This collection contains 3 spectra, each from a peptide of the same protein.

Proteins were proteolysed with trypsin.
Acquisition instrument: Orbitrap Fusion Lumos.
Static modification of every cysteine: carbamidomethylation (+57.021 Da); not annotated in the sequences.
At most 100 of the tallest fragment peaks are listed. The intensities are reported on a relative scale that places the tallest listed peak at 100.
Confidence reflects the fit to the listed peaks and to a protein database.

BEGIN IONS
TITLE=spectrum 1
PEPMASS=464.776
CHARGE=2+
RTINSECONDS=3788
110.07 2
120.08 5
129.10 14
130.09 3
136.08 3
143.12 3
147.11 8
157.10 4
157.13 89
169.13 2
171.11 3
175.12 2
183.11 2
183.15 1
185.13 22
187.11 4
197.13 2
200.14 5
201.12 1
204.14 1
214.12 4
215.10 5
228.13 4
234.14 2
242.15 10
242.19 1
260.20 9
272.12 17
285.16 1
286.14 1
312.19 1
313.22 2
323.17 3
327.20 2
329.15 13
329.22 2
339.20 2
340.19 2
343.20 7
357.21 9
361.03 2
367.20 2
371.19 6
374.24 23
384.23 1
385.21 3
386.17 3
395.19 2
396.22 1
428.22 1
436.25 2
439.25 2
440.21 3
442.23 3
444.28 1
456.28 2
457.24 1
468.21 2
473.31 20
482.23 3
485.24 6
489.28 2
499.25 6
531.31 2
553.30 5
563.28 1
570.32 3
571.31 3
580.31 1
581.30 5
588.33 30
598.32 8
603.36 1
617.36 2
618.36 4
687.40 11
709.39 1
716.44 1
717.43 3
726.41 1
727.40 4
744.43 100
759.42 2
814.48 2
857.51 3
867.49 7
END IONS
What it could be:
- ALGVDVNLK, high, 99%
Fragment matches:
  744.43 y7
  157.13 a2
  588.33 y5
  374.24 y3
  185.13 b2
  473.31 y4
  272.12 int. GVD
  129.10 y1-H2O
  329.15 int. DVN
  687.40 y6
  242.15 b3
  357.21 y3-NH3
  260.20 y2
  147.11 y1
  371.19 int. GVDV
  215.10 int. VD
  200.14 int. NL-CO
  727.40 y7-NH3
  187.11 int. VD-CO
  228.13 int. NL
  157.10 int. GV
  214.12 int. VN
  143.12 int. LG-CO
  171.11 int. LG
  442.23 int. DVNL
  570.32 y5-H2O
  571.31 y5-NH3
  130.09 y1-NH3
  857.51 y8
  385.21 int. LGVD
  456.28 y4-NH3
  327.20 int. VNL
  242.19 y2-H2O
  428.22 int. VDVN
  726.41 y7-H2O

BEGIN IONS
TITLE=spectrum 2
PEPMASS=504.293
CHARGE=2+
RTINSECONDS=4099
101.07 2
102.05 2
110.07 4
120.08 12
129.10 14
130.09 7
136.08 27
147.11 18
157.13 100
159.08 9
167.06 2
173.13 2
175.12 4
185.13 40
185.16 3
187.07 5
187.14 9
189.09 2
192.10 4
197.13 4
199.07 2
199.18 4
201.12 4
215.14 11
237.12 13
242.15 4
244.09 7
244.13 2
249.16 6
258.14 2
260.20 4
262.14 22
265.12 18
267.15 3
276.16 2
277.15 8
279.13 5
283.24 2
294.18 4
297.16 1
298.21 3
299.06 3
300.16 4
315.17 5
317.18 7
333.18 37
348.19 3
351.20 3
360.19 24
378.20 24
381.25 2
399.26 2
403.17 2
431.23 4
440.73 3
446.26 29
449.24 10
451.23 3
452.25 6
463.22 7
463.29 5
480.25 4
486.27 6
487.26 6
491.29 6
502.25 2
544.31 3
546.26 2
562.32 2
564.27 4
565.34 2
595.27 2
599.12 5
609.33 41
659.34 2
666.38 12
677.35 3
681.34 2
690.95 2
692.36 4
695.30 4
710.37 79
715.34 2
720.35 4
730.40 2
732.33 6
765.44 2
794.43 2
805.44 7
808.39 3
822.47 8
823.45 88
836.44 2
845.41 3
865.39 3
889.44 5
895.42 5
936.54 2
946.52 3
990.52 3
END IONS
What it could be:
- AIITYLADK, high, 99%
Fragment matches:
  157.13 a2
  823.45 y7
  710.37 y6
  609.33 y5
  185.13 b2
  333.18 y3
  446.26 y4
  136.08 Y immonium
  378.20 int. ITY
  360.19 int. ITY-H2O
  262.14 y2
  147.11 y1
  129.10 y1-H2O
  215.14 int. IT
  449.24 int. TYLA
  159.08 int. AD-CO
  187.14 int. IT-CO
  277.15 int. YL
  130.09 y1-NH3
  805.44 y7-H2O
  463.22 int. YLAD
  249.16 int. YL-CO
  491.29 int. IITY
  315.17 y3-H2O
  187.07 int. AD
  197.13 int. IT-H2O
  300.16 int. LAD
  692.36 y6-H2O
  348.19 int. YLA
  298.21 b3
  544.31 b5-H2O
  562.32 b5
  244.13 y2-H2O
  399.26 b4
  936.54 y8
  381.25 b4-H2O
Further peaks fit a co-eluting peptide: YTSEWLHDGFEK (3+, m/z 504.57): b2 265.12, y4 480.25, y5 595.27, y6 732.33, y7 845.41

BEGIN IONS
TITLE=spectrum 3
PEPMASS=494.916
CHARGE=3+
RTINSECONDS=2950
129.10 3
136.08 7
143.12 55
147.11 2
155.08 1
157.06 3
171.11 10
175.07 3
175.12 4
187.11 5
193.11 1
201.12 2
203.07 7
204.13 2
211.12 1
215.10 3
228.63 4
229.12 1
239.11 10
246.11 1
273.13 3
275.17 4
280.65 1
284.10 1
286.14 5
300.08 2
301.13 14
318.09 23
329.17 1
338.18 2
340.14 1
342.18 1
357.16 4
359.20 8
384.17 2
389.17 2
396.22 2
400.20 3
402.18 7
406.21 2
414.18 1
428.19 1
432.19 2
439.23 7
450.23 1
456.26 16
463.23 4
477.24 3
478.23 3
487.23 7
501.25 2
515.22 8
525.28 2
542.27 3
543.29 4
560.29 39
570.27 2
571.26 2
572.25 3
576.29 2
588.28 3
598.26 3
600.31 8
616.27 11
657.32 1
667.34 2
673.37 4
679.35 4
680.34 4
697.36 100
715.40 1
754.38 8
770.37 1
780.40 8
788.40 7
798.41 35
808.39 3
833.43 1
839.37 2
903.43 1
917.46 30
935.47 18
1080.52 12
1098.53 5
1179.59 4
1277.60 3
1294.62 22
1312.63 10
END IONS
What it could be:
- GIDVYHTPGSPPSR, high, 99%
Fragment matches:
  697.36 y7
  143.12 a2
  798.41 y8
  917.46 y9-H2O
  1294.62 y12-H2O
  935.47 y9
  456.26 y4
  301.13 int. YH
  1080.52 y10-H2O
  171.11 b2
  239.11 int. HT
  1312.63 y12
  600.31 y6
  780.40 y8-H2O
  515.22 int. DVYH
  359.20 y3
  439.23 y4-NH3
  402.18 int. YHT
  136.08 Y immonium
  187.11 int. DV-CO
  1098.53 y10
  286.14 b3
  1179.59 y11-H2O
  680.34 y7-NH3
  175.12 y1
  228.63 y4²⁺
  543.29 y5
  679.35 y7-H2O
  273.13 int. YH-CO
  400.20 int. VYH
  215.10 int. DV
  201.12 int. ID-CO
  384.17 int. YHT-H2O
  501.25 int. VYHT
  525.28 y5-H2O
  155.08 int. PG
  229.12 int. ID
  211.12 int. HT-CO
  342.18 y3-NH3
Further peaks fit a co-eluting peptide: SDDLPGMAGK (2+, m/z 495.73): y1 147.11, b2 203.07, y2 204.13, y3 275.17, b3 318.09, y4 406.21, y5 463.23, y6 560.29, y7 673.37, y8 788.40, y9 903.43

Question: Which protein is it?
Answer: Uncharacterized protein (g.5341, A0A1B6EXA4, Cuerna arida).

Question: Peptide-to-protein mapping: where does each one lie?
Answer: GIDVYHTPGSPPSR (2-15), ALGVDVNLK (23-31), AIITYLADK (69-77).

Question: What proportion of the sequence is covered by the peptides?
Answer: 32 of 216 residues, which is 15%.